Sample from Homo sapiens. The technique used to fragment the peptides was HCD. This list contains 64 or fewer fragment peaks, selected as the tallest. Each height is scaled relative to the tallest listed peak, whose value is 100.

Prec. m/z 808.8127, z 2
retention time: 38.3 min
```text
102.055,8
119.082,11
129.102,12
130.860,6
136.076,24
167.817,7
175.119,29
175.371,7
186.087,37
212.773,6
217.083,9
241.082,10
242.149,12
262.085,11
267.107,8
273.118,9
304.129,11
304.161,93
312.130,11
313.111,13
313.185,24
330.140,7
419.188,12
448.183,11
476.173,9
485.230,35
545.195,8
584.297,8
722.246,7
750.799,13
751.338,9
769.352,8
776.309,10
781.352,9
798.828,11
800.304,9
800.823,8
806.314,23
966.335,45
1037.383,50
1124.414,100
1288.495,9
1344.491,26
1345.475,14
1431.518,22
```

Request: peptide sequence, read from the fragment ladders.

The neutral mass calculated from the precursor m/z 808.8127 and charge 2+ is 1615.611 Da.

y ladder, starting at 19.018 for water plus a proton, read from the C-terminus:
y1 175.119: +156.101 = R
y2 304.161: +129.042 = E
y3 419.188: +115.027 = possibly D
y(n) 806.314: +387.126 = a gap, not read here
y(n) 1037.383: +231.069 = possibly A + C(+57.02)
y(n) 1124.414: +87.031 = S
y(n) 1344.491: +220.077 = possibly G + Y
y(n) 1431.518: +87.027 = S
Final y -> MH+: 185.10 = possibly G + K

Reading the b ions from the N-terminus, with a proton (1.007) as the start:
b2 186.087: +185.080 = possibly A + N, or G + Q
b3 273.118: +87.031 = S
b4 330.140: +57.022 = G

Joining the ladders at b 330.140 and y 1124.414: 163.07 = Y

Reading, N- to C-terminus: [gap 185.080]SGYS[gap 231.069][gap 387.126][gap 115.027]ER (unresolved stretches are given as masses).

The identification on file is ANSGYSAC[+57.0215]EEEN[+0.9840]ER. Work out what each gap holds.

AN accounts for the 185.080 gap (calc. 185.080).
AC[+57.0215] accounts for the 231.069 gap (calc. 231.068).
EEE accounts for the 387.126 gap (calc. 387.128).
N[+0.9840] accounts for the 115.027 gap (calc. 115.027).
The whole peptide comes to 1615.606 Da, against 1615.611 measured.

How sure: 0.99
Fragment assignments:
* 102.055 = Imm-E
* 136.076 = Imm-Y
* 175.119 = y1
* 186.087 = b2
* 273.118 = b3
* 304.161 = y2
* 312.130 = b4-H2O
* 313.111 = b4-NH3
* 330.140 = b4
* 419.188 = y3
* 476.173 = b5-NH3
* 806.314 = y6
* 1037.383 = y8
* 1124.414 = y9
* 1344.491 = y11
* 1431.518 = y12